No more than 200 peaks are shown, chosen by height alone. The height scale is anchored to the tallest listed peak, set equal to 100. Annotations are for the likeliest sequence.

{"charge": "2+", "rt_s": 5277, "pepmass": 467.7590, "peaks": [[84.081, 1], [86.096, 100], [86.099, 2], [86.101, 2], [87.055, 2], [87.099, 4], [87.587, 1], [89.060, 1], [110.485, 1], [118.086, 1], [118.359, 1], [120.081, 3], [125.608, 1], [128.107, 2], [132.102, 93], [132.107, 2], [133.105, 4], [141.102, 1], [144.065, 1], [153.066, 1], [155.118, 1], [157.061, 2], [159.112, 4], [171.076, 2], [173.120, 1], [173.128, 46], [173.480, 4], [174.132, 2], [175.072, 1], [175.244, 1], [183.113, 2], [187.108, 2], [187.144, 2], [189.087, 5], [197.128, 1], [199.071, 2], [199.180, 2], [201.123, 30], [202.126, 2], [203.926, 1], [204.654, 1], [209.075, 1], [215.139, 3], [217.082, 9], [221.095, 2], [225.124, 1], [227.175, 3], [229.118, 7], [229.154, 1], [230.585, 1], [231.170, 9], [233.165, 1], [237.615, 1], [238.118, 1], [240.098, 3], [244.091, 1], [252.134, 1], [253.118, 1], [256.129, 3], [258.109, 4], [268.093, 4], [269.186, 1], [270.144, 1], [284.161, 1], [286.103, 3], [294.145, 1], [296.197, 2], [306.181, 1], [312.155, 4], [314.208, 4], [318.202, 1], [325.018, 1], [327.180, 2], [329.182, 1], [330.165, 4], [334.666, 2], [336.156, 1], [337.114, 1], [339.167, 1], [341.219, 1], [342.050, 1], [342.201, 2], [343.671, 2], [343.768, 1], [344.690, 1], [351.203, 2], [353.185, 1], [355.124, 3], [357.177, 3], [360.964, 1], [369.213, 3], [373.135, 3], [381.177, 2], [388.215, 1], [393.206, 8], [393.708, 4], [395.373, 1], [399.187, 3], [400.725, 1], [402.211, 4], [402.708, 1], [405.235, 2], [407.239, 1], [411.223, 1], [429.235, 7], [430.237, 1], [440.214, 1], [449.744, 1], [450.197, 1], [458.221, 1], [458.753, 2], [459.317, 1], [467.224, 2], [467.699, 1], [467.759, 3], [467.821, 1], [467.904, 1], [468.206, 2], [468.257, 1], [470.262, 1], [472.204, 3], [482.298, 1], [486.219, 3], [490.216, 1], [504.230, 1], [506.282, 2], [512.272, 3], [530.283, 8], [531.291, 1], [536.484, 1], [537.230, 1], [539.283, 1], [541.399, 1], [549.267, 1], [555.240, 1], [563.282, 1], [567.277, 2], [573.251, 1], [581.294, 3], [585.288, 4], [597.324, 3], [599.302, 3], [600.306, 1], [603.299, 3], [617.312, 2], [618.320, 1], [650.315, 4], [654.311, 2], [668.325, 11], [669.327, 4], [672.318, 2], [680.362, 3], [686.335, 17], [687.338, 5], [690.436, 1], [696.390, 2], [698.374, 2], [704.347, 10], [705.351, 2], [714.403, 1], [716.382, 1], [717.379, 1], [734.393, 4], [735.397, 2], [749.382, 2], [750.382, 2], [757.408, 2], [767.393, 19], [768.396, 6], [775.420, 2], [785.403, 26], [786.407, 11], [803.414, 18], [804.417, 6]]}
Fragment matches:
- immonium L/I, 86.096
- y1, 132.102
- y1+i, 133.105
- internal SS-H2O, 157.061
- internal SV-CO, 159.112
- internal TS-H2O, 171.076
- a2, 173.128
- a2+i, 174.132
- internal SS, 175.072
- b2-H2O, 183.113
- internal SV, 187.108
- internal TS, 189.087
- internal DT-H2O, 199.071
- internal LL-CO, 199.180
- b2, 201.123
- b2+i, 202.126
- internal DT, 217.082
- internal LL, 227.175
- internal LD, 229.118
- y2, 231.170
- b3-H2O, 296.197
- internal LDT-H2O, 312.155
- b3, 314.208
- y3, 318.202
- internal LDT, 330.165
- internal LLD, 342.201
- y4, 405.235
- b4-H2O, 411.223
- b4, 429.235
- b4+i, 430.237
- parent-H2O(2+), 458.753
- parent(2+), 467.759
- y5, 506.282
- b5-H2O, 512.272
- b5, 530.283
- b5+i, 531.291
- b6-H2O, 599.302
- b6-H2O+i, 600.306
- y6-H2O, 603.299
- b6, 617.312
- b6+i, 618.320
- b7-H2O, 686.335
- b7-H2O+i, 687.338
- b7, 704.347
- b7+i, 705.351
- y7-H2O, 716.382
- y7-H2O+i, 717.379
- y7, 734.393
- y7+i, 735.397
- a8, 775.420
- b8-H2O, 785.403
- b8-H2O+i, 786.407
- b8, 803.414
- b8+i, 804.417
Best hit: SLLDTSSVL
Confidence: 99%
Alternatives: nothing close
Modified residues: none
Formula: C40H71N9O16
Calculated monoisotopic mass: 933.5019 Da
Precursor mass error: +1.7 ppm
Intensity explained: 67%
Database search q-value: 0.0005
Protein: 3-hydroxy-3-methylglutaryl-coenzyme A reductase (HMGCR, P04035)
Location: 421-429
Measured neutral mass: 933.503 Da

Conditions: The specimen is from Homo sapiens. Experimental condition: run type: fraction series; strain: SK-N-MC expressing HLA-A*02:01; material: cells; health: Ewing sarcoma; treatment: interferon gamma; dose: 100 IU/mL; time: 24 h; extract: HLA class I peptides (bb7.2 immunoprecipitation); fraction: 3. There was no protease digestion in this experiment. Acquisition: HCD on Orbitrap Fusion.